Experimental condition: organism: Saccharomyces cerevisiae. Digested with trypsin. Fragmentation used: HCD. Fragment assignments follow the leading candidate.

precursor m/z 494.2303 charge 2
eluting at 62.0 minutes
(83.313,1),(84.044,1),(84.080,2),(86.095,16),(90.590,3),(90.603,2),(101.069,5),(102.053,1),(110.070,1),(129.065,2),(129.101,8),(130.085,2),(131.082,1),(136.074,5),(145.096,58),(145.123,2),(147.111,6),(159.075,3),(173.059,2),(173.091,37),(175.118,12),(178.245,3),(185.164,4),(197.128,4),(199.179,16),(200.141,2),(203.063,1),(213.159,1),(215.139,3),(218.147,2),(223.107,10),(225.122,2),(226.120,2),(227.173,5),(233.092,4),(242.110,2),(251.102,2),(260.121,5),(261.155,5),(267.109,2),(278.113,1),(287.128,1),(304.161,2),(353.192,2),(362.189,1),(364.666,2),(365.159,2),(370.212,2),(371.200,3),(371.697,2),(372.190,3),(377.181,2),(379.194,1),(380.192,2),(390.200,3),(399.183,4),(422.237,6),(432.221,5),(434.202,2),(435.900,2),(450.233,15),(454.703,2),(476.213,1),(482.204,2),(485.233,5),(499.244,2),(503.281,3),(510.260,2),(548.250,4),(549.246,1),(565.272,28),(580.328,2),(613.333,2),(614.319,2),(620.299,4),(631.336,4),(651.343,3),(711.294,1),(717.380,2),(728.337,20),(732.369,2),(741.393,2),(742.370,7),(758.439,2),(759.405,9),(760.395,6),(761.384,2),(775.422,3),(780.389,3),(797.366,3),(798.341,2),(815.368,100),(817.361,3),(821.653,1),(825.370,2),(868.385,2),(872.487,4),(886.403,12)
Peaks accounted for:
175.12 → y1 +R
304.16 → y2 +E
565.27 → y4 +NF
728.34 → y5 +Y
364.67 → y5^2
815.37 → y6 +S
886.40 → y7 +A
173.09 → b2 +TA
260.12 → b3 +S
434.20 → y3-17
548.25 → y4-17
797.37 → y6-18
798.34 → y6-17
399.18 → y6-18^2
868.39 → y7-18
242.11 → b3-18
145.10 → a2
485.23 → parent-18^2
131.08 → internal AS-28
159.08 → internal AS
223.11 → internal SY-28
233.09 → internal SY-18
251.10 → internal SY
278.11 → internal YN
84.04 → E-18 immonium
102.05 → E immonium
136.07 → Y immonium
Matches: {"TASYNFER": "99%"}
PTMs: none
Mass error: +0.3 ppm
Explained intensity: 58%
Stretches of unproven order: N5-F6